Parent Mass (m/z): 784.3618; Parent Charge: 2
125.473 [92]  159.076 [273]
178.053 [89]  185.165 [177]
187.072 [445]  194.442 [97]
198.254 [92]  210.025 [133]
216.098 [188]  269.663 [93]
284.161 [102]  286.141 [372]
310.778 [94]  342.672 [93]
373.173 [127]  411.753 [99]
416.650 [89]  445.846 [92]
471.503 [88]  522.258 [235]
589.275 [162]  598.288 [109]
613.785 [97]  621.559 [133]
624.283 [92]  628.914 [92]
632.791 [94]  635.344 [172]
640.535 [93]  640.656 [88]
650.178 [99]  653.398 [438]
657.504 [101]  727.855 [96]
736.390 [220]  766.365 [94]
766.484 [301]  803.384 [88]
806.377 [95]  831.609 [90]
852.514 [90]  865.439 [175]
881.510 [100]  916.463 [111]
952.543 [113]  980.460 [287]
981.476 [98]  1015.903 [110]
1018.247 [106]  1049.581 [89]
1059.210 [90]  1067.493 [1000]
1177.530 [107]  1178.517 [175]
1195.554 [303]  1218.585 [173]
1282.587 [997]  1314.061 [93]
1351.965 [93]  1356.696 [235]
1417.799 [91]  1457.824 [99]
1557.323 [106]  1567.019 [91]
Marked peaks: 522.26 is y4; 635.34 is y5 +I; 736.39 is y6 +T; 865.44 is y7 +E; 980.46 is y8 +D; 1067.49 is y9 +S; 1195.55 is y10 +Q; 1282.59 is y11 +S; 187.07 is b2 +DA; 286.14 is b3 +V; 373.17 is b4 +S; 916.46 is y8-CH4SO; 1178.52 is y10-NH3; 589.28 is y10-H2O^2+; 1218.59 is y11-CH4SO; 632.79 is y11-H2O^2+; 159.08 is a2; 216.10 is internal SQ
Matches:
- DAVSQSDETIDM[Oxidation]LK, high, 99%
Formula: C63H106N16O28S | Calculated monoisotopic mass: 1566.7083 Da | Error: +0.5 ppm | Cleavages seen: 9 of 13 | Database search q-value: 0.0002 | Neutral mass: 1566.709 Da

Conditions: In terms of species, the sample is from Dehalococcoides mccartyi CBDB1. The study examines how the proteome and the lysine acetylome of the organohalide-respiring bacterium Dehalococcoides mccartyi strain CBDB1 change across growth phases when it grows on 1,2,3-trichlorobenzene. Triplicate cultures were harvested in exponential and stationary phase. A second experiment also covered the inoculum and a control culture without electron acceptor, alongside transcript quantification of reductive dehalogenase genes. Experimental condition: strain: CBDB1; material: cells; medium: carbonate-buffered synthetic medium with acetate, hydrogen and 1,2,3-trichlorobenzene. Protein digestion was performed with trypsin.